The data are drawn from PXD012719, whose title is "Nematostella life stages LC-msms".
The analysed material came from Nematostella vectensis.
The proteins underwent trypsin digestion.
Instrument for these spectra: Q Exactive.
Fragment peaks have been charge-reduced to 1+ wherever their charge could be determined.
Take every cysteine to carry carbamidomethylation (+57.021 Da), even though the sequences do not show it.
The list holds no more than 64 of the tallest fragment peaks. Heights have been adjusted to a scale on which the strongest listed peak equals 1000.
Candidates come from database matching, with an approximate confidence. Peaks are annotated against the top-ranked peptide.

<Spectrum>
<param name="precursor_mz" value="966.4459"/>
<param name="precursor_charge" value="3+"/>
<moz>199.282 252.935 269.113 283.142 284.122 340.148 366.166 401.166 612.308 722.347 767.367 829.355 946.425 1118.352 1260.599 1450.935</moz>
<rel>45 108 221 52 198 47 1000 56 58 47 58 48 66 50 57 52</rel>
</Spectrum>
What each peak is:
y2 269.113
y3 366.166
y6 722.347
b9 946.425
b12 1260.599
b8-H2O 829.355
internal-NPA 283.142
internal-PAD 284.122
Top hit: TLCSAADQVLNSLEEFNPADWGLPSY (tentative)
Precursor neutral mass: 2896.316 Da